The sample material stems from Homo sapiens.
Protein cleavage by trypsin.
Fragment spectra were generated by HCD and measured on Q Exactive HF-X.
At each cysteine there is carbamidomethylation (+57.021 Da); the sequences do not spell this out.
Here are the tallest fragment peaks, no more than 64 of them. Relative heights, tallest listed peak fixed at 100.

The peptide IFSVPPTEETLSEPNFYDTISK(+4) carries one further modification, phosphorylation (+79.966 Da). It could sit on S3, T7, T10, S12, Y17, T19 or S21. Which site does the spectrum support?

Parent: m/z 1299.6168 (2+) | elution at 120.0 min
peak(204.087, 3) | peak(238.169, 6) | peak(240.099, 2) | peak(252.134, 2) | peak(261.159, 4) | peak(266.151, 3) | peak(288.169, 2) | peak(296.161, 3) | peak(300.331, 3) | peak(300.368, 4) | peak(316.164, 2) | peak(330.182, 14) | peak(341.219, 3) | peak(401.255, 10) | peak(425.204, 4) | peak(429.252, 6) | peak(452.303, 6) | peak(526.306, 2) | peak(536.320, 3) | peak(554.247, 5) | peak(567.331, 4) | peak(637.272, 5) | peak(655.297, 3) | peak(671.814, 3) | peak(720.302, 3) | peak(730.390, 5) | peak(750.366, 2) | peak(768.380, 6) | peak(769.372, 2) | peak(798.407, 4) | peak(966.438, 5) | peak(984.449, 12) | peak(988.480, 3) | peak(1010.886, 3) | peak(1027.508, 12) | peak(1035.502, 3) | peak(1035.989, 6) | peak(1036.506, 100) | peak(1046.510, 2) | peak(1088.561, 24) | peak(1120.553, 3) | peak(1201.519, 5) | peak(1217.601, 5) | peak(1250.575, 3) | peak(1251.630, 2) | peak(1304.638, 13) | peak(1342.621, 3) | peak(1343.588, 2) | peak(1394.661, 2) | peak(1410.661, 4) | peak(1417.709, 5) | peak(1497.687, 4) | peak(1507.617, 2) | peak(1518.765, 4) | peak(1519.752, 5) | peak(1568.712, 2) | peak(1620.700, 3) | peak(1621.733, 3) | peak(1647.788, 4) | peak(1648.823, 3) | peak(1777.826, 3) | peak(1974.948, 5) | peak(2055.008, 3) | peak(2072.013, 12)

For y18²⁺ at 1036.506, y17 at 1974.948 and y18 at 2072.013, S3 gives a match and placement on T7 gives none. There is a fit between y18²⁺ at 1036.506, y17 at 1974.948 and y18 at 2072.013 and S3, and none between y18²⁺ at 1036.506, y17 at 1974.948 and y18 at 2072.013 and T10. Ion(s) y18²⁺ at 1036.506, y11 at 1304.638 and y18 at 2072.013: match for S3, no match for S12. S3 carries the modification: IFS(ph)VPPTEETLSEPNFYDTISK(+4).

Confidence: very strong
Fragment matches: 238.17 (y2), 261.16 (b2), 296.16 (int. PPT), 330.18 (b3-H3PO4), 425.20 (int. PPTE), 429.25 (b4-H3PO4), 452.30 (y4), 526.31 (b5-H3PO4), 554.25 (int. PPTEE), 567.33 (y5), 655.30 (int. PPTEET), 730.39 (y6), 1027.51 (y18-H2O²⁺), 1036.51 (y18²⁺), 1088.56 (y9), 1120.55 (y20-H3PO4²⁺), 1217.60 (y10), 1304.64 (y11), 1417.71 (y12), 1518.77 (y13), 1647.79 (y14), 1974.95 (y17), 2055.01 (y18-NH3), 2072.01 (y18)